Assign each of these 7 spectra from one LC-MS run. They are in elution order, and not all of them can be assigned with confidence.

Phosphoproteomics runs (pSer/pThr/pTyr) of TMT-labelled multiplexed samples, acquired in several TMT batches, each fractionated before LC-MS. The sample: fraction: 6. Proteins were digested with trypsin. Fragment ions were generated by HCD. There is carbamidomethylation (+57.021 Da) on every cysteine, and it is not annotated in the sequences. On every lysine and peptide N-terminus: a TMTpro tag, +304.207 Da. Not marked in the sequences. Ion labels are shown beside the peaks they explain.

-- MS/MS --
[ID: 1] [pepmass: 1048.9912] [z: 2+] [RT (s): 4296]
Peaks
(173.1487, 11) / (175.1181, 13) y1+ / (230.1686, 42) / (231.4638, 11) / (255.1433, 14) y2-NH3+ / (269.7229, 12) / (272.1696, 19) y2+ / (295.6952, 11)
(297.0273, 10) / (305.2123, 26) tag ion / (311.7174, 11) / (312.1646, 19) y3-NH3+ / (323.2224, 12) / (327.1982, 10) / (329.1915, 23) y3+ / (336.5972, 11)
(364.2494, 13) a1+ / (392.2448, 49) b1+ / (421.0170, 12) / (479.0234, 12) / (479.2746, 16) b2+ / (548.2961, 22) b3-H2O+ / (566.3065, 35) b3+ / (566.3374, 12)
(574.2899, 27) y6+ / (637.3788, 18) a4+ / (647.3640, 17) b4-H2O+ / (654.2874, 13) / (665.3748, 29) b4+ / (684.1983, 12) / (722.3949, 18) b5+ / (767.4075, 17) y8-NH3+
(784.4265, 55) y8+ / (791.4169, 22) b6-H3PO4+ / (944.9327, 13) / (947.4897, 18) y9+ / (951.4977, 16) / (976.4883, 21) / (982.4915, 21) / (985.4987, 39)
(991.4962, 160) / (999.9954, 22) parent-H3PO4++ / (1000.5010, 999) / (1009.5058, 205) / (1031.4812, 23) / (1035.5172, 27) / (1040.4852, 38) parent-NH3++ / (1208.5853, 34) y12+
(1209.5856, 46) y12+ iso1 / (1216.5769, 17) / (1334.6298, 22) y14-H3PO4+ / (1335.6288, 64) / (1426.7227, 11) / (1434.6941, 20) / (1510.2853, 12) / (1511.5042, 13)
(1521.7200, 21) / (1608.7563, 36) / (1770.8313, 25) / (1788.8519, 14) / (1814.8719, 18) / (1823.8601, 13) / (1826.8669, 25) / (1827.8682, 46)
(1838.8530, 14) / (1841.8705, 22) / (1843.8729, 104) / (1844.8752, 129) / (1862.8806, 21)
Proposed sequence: SSSVGS[Phospho]SSSYPISSAGPR [very likely]

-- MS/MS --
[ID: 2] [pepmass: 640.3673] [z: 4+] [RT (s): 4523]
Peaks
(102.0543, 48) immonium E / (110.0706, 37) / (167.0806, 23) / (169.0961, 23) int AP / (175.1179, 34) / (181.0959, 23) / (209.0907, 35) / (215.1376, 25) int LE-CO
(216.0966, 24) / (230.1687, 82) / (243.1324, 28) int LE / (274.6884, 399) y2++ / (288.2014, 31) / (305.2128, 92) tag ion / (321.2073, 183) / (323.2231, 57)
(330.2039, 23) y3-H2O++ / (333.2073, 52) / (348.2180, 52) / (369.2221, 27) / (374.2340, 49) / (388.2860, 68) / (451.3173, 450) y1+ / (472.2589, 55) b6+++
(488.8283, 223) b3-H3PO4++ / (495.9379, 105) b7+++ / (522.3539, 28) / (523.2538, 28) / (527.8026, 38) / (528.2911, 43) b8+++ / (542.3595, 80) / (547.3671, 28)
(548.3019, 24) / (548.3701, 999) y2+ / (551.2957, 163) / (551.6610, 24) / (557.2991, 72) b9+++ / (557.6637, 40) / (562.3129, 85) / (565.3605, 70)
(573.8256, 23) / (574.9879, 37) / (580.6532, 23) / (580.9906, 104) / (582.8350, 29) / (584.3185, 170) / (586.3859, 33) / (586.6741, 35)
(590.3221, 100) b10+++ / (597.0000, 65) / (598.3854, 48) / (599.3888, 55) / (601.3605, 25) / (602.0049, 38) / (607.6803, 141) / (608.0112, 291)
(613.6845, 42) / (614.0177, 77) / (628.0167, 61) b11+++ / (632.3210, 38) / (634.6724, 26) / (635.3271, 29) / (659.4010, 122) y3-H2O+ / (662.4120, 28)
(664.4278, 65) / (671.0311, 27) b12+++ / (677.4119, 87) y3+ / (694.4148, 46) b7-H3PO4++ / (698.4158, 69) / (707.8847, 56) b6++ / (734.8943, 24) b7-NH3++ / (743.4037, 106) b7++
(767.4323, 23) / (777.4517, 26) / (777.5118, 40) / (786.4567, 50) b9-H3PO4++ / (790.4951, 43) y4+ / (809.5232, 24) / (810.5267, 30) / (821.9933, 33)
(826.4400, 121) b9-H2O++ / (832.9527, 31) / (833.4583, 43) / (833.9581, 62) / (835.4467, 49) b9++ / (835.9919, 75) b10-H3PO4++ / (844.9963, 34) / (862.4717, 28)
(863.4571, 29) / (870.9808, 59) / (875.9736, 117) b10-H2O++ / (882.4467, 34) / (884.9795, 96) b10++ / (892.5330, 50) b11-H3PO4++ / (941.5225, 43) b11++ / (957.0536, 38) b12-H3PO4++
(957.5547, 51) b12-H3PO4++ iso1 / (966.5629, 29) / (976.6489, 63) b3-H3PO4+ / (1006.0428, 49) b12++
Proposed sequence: KRT[Phospho]PNEAPSVLEPK [near certain]

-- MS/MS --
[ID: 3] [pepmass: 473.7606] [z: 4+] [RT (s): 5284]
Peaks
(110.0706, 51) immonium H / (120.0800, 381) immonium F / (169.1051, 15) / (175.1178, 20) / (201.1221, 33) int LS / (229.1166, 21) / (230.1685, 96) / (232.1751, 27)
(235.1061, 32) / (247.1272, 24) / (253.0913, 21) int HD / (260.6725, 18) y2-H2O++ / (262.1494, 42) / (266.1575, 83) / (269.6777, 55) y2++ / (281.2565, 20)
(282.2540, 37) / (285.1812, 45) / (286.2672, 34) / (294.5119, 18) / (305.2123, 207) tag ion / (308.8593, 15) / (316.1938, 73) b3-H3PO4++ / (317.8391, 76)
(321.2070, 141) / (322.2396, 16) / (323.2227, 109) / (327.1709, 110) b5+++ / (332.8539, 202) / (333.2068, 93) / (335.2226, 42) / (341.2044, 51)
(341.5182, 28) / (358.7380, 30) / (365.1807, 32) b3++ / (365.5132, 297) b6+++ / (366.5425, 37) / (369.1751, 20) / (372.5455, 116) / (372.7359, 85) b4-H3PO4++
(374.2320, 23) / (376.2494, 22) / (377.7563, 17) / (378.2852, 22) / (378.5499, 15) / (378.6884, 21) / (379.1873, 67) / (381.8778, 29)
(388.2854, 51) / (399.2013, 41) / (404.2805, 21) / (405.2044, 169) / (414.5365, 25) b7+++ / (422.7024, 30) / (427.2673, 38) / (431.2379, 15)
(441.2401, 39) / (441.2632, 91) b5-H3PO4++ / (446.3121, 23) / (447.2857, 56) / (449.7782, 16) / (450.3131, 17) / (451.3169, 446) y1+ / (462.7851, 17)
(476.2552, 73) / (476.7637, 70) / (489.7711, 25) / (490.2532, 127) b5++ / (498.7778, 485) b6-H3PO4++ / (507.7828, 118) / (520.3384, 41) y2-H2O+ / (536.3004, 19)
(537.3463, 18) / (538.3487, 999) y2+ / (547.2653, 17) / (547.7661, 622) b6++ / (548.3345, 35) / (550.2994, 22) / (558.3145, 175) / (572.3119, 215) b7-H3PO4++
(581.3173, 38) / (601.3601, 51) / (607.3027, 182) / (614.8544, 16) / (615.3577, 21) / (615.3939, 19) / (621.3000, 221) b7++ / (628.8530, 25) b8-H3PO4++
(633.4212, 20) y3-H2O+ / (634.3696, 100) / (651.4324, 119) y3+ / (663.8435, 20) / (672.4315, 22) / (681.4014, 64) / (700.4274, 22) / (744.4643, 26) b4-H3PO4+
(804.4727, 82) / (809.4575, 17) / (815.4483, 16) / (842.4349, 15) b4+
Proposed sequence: RTS[Phospho]IHDFLSK [likely]; else RT[Phospho]SIHDFLSK [long shot]
The site of the modification is ambiguous.

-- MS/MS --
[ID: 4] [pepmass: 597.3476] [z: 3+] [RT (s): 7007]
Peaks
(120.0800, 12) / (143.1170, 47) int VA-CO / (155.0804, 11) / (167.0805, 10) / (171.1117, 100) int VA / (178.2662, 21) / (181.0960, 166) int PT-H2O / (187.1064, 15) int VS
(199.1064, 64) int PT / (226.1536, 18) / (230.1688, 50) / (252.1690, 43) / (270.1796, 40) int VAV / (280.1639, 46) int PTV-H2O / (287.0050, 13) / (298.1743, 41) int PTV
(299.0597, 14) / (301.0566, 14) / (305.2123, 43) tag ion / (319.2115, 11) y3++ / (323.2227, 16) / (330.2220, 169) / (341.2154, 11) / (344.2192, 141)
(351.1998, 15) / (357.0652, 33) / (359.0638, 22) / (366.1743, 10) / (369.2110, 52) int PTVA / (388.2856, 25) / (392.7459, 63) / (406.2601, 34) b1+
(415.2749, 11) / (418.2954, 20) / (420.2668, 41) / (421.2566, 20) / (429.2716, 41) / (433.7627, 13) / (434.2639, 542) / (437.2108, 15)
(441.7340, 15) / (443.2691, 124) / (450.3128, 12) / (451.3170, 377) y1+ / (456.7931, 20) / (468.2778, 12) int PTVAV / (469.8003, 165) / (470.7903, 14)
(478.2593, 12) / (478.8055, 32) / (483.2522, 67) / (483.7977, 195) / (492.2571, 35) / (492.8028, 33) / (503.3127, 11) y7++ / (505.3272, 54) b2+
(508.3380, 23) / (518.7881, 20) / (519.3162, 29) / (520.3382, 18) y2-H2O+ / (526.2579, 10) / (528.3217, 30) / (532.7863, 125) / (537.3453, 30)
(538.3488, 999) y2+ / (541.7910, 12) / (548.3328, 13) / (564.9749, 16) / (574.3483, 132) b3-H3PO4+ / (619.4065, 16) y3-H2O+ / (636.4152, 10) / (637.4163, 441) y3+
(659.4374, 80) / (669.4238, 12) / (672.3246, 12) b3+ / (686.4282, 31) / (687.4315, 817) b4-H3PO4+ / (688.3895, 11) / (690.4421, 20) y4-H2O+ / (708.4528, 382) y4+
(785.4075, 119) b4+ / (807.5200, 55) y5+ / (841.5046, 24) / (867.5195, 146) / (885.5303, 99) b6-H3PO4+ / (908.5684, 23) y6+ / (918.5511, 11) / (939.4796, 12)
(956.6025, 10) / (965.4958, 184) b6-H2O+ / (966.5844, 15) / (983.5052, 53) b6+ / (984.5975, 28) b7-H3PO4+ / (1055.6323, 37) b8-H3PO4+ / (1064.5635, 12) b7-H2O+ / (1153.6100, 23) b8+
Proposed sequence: TVS[Phospho]LPTVAVSK [near certain]

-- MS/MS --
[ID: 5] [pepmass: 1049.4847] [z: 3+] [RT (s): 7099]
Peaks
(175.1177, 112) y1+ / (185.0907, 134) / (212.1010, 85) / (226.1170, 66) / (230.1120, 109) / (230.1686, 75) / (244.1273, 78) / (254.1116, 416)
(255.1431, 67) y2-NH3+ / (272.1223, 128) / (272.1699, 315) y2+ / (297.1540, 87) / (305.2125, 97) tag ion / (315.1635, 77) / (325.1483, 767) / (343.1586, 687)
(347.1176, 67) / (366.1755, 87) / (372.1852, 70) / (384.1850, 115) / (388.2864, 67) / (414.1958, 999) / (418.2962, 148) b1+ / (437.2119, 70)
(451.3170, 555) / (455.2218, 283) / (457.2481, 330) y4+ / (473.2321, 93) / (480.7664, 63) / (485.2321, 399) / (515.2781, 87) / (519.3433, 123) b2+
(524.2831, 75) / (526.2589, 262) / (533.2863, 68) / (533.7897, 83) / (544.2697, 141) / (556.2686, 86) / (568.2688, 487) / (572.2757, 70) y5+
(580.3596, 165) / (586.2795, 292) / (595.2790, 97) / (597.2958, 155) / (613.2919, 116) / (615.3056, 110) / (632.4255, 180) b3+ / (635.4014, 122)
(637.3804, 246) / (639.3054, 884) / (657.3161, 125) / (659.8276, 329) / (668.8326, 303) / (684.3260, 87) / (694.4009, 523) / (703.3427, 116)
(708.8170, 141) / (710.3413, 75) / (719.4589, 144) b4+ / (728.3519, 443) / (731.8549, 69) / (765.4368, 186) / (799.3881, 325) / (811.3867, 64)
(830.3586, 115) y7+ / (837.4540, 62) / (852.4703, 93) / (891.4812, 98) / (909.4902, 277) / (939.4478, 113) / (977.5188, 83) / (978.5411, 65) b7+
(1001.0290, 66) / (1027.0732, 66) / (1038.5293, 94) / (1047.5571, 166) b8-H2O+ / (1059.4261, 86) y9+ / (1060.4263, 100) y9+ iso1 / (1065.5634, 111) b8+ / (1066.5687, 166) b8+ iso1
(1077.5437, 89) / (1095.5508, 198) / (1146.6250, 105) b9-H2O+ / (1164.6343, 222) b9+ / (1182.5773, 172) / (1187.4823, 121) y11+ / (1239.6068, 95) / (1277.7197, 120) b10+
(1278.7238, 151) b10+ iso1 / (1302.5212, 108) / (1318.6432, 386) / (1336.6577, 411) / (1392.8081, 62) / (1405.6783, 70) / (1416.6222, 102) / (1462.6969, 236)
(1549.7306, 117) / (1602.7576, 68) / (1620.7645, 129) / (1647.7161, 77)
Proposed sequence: LTLSGSDSVILGDT[Phospho]TNGANDEEDGQPR picked at isotope +1 [toss-up]; else LTLSGSDSVILGDTT[Phospho]NGANDEEDGQPR picked at isotope +1 [long shot]; else LTLSGSDSVILGDT[Phospho]TN[Deamidated]GANDEEDGQPR [long shot]

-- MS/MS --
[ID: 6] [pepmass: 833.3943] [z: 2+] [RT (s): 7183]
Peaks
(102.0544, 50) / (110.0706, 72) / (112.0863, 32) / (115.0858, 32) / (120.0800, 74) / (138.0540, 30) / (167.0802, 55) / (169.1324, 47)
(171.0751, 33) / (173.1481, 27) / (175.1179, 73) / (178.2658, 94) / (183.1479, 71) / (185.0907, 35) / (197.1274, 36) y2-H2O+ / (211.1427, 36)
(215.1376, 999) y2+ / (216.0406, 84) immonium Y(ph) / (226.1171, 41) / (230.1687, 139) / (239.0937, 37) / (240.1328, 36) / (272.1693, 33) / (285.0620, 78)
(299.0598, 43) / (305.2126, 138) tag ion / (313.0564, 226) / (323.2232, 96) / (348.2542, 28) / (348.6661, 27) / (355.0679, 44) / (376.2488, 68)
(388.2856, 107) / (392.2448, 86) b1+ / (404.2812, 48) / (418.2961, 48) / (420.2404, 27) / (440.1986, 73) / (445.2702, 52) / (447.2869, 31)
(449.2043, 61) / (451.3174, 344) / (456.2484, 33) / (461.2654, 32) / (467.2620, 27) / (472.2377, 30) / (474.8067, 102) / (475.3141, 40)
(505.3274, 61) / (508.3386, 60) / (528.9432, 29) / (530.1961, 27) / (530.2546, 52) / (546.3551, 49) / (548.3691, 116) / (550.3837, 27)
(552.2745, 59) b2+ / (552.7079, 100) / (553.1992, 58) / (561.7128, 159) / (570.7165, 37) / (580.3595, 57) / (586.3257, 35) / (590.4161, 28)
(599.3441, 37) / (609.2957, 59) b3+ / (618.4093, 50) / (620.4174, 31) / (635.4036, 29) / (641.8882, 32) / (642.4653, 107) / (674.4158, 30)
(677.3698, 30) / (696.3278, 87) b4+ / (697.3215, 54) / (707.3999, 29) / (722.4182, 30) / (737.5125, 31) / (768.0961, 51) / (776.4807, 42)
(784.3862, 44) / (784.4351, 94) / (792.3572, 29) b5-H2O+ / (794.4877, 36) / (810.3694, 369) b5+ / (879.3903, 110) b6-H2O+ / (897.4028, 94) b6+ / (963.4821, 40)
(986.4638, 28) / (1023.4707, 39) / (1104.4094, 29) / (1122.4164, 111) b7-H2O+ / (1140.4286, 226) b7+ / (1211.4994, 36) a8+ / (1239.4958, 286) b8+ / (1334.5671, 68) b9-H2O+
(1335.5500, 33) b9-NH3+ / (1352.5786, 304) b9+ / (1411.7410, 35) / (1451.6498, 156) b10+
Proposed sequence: SCGSNSY[Phospho]VLVPV [near certain]

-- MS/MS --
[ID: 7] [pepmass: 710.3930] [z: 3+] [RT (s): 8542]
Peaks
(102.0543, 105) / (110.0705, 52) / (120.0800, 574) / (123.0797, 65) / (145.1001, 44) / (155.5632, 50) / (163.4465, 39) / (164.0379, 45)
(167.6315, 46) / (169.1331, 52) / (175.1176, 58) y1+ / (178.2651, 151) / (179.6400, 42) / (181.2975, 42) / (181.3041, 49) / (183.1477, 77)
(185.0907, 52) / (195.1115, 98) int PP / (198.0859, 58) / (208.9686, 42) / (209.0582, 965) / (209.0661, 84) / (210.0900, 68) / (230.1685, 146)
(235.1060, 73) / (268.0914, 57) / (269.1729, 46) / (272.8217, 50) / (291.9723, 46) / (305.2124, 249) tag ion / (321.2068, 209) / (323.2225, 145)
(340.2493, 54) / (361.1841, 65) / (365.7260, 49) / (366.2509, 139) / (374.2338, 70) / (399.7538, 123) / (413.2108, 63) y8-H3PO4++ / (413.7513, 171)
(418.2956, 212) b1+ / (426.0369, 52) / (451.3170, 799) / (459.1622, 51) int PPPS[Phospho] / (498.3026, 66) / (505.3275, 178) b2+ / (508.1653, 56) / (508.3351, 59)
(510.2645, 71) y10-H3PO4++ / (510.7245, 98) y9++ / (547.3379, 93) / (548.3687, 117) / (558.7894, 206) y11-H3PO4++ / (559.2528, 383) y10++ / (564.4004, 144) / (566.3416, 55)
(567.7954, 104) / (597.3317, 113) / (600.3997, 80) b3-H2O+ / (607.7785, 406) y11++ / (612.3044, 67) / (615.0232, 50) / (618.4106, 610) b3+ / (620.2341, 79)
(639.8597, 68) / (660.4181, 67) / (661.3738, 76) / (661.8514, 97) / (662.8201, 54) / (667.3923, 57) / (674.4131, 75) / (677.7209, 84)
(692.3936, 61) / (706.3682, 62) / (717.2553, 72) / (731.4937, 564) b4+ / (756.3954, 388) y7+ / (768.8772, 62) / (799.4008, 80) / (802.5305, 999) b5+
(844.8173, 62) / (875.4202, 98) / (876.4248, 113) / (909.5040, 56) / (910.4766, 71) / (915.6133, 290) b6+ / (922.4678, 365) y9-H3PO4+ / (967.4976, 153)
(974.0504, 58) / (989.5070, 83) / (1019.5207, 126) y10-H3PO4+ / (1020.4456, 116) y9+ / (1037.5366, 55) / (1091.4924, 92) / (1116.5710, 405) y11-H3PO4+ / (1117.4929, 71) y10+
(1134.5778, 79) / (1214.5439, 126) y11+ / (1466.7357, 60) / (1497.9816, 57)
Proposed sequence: LSLLALPPPS[Phospho]PTTQGPR [near certain]